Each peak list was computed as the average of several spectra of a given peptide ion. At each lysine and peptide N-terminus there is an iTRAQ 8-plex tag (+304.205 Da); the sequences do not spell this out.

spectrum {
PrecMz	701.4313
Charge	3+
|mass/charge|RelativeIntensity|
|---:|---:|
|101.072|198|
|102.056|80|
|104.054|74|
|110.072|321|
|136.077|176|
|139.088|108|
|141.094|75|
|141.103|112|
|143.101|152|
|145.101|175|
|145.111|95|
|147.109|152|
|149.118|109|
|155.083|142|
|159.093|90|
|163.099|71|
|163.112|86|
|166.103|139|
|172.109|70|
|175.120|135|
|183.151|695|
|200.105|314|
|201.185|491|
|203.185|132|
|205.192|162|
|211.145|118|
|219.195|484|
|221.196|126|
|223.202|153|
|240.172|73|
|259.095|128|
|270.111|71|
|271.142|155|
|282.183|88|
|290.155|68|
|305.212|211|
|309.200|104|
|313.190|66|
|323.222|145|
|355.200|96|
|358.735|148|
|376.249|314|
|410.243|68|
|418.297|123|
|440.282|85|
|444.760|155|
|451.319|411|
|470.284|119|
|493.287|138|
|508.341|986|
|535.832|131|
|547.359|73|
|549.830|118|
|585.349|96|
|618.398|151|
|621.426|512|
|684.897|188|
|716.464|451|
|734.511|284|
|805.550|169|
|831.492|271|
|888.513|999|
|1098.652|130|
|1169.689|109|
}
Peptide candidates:
- AVAAVN[+0.9840]GPIAQALIGK (confidence 99%)
PTMs: deamidation on N6; Elemental formula: C81[13C]14H164N24[15N]2O26; Calculated mass: 2101.2720 Da; Intensity explained: 43%; Bonds covered: 11 of 15; Protein: Enolase (eno, P0A6P9); Taxon: Escherichia coli; Stretches of unproven order: V2-V5, P8-I9
Peak assignments:
  451.319 y1
  508.341 y2
  621.426 y3
  734.511 y4
  805.550 y5
  376.249 b1
  716.464 b5
  831.492 b6
  888.513 b7
  1098.652 b9
  1169.689 b10
  270.111 int(N[+0.9840]GP)
  271.142 int(AQA)
  282.183 int(PIA)
  313.190 int(IAQ)
  410.243 int(PIAQ)
  101.072 imm. Q
  305.212 tag ion

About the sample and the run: Sample species: Escherichia coli. For these spectra the fragmentation method was HCD.